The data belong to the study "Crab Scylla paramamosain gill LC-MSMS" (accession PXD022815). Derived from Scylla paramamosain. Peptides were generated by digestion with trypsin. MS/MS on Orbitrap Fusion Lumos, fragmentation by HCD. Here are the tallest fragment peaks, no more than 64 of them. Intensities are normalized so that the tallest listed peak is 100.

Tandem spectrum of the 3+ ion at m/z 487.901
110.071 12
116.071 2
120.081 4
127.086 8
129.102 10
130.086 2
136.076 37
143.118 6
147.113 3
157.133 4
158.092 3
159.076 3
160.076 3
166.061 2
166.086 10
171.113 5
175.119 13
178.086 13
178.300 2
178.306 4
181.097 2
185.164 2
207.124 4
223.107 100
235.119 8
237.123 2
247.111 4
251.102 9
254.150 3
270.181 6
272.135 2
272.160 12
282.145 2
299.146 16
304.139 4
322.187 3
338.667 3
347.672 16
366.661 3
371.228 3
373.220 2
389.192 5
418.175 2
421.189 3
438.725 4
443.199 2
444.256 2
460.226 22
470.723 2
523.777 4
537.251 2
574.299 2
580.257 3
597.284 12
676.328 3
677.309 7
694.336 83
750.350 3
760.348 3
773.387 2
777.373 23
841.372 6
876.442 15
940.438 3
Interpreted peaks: 175.119 = y1, 460.226 = y4, 597.284 = y5, 299.146 = y5^2, 694.336 = y6, 347.672 = y6^2, 841.372 = y7, 421.189 = y7^2, 940.438 = y8, 470.723 = y8^2, 251.102 = b2, 158.092 = y1-17, 272.135 = y2-17, 443.199 = y4-17, 580.257 = y5-17, 677.309 = y6-17, 777.373 = y7-64, 389.192 = y7-64^2, 876.442 = y8-64, 438.725 = y8-64^2, 750.350 = b7-18, 223.107 = a2, 143.118 = internal GI-28, 159.076 = internal TG, 171.113 = internal GI, 207.124 = internal PH-28, 235.119 = internal PH, 247.111 = internal VM[Oxidation], 254.150 = internal TGI-18, 270.181 = internal GIV, 272.160 = internal TGI, 371.228 = internal TGIV, 110.071 = Imm-H, 136.076 = Imm-Y
Possible identities:
1) SYTGIVM[Oxidation]PHGNNR | 99%
Matched intensity: 81% | From protein: Cuticle protein (O3P69_006753, A0AAW0U131) | Position in protein: 85-97 | Protein's organism: Scylla paramamosain | Observed mass: 1460.681 Da